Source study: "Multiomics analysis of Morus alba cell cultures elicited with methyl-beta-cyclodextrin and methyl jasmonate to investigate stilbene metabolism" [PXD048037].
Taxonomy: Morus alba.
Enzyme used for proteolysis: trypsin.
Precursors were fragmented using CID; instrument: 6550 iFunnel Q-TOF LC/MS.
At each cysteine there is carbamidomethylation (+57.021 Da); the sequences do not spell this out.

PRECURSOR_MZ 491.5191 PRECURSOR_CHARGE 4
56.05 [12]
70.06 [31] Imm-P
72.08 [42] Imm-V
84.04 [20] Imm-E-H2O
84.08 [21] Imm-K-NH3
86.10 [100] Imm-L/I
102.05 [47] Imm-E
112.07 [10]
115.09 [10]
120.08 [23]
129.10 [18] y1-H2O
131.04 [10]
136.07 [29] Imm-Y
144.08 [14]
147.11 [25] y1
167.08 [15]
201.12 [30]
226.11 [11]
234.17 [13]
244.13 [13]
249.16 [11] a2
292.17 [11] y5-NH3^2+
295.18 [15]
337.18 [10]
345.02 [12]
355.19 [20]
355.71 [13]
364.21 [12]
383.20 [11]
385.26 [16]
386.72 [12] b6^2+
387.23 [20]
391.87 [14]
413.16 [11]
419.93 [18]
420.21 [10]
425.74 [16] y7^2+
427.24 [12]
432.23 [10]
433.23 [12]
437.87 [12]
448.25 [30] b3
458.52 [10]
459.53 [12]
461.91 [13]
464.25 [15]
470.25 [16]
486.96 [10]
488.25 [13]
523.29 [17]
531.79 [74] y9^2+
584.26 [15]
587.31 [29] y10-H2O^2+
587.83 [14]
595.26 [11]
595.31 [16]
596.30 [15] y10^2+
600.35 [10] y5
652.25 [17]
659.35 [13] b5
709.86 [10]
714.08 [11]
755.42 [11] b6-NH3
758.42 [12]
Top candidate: YLK(carb)PNLEPDHIAPWVK
Match probability: 20%
Other contenders: (carb)-YLKPNLEPDHIAPWVK (prob. 15%)
Positional isomers that this scan does not fully resolve.